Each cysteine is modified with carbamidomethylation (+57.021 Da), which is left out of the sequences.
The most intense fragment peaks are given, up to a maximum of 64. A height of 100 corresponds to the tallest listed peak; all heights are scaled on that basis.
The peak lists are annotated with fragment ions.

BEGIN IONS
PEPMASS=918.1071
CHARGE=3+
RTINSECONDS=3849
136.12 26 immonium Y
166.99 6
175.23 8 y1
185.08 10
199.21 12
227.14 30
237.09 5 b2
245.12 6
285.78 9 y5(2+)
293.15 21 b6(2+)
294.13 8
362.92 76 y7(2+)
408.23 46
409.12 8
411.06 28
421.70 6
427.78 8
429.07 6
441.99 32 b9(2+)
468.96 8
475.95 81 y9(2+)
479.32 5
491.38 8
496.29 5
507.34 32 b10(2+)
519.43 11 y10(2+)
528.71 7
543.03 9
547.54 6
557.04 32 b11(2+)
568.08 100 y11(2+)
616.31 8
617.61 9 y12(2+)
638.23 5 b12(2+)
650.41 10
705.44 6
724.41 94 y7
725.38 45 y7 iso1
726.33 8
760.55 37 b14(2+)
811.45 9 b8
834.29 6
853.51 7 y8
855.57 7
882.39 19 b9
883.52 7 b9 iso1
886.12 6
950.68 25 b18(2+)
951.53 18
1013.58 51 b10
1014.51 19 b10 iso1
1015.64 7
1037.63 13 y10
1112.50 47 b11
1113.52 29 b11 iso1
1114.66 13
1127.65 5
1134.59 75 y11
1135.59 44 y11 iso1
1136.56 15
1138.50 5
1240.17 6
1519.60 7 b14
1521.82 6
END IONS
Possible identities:
* VHAYGGPEAMVYEDVPSPEPGPGQIR, probability 0.99
Calculated monoisotopic mass: 2751.2963 Da; Mass error: +1.2 ppm; Share of listed intensity explained: 73%; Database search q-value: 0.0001; Order not fixed by the main ion series: V1-H2, A3-G6, P7-E8, E13-D14, P20-G21, P22-I25

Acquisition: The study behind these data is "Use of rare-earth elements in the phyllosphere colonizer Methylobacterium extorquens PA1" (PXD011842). Organism of origin: Methylorubrum extorquens PA1. Recorded for this sample: strain: PA1; material: bacterial cells; setting: in planta (Arabidopsis thaliana phyllosphere). The digesting enzyme was trypsin. Note that the data were acquired on Orbitrap Fusion with HCD fragmentation. Expect fragment mass errors of up to 0.5 m/z.